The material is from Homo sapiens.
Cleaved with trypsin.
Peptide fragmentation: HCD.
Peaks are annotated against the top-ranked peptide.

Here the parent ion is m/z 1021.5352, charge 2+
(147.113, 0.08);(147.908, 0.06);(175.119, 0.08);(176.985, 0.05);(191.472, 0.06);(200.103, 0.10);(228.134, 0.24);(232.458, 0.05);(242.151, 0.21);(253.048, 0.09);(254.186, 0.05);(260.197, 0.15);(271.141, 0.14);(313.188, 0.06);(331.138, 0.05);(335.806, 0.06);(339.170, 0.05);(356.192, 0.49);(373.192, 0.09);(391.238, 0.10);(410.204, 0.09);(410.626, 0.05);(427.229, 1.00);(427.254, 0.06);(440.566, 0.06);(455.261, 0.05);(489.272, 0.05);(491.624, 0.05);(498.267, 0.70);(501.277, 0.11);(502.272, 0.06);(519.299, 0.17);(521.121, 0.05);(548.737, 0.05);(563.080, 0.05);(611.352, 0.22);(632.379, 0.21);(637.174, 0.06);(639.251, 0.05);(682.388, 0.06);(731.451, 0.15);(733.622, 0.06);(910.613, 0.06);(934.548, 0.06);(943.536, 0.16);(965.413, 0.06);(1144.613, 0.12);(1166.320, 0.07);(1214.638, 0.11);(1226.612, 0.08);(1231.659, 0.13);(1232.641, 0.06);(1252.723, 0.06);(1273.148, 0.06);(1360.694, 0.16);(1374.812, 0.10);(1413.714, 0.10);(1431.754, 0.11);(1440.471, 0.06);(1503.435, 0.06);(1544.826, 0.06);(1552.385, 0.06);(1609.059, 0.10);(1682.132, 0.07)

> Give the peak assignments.
y1 = 147.113 | y2 = 260.197 | y3 = 391.238 | y4 = 519.299 | y5 = 632.379 | y6 = 731.451 | y8 = 943.536 | y11 = 1144.613 | y12 = 1231.659 | y13 = 1360.694 | y15 = 1544.826 | b2 = 228.134 | b3 = 356.192 | b4 = 427.229 | b5 = 498.267 | b6 = 611.352 | b7 = 682.388 | y4-NH3 = 502.272 | y14-H2O = 1413.714 | b3-NH3 = 339.170 | b4-NH3 = 410.204 | internal-QA = 200.103 | internal-LQ = 242.151 | internal-QAA = 271.141 | internal-LQA = 313.188 | internal-LQM = 373.192

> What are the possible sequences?
[Carbamyl]-ALQAALAESGGSPDVLQMLK
Conf.: 0.99

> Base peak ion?
The identity of the m/z 427.229 peak is b4: the first 4 residues (ALQA), charge 1+.

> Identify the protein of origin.
Tumor necrosis factor receptor type 1-associated DEATH domain protein (TRADD, Q15628), residues 44 to 63.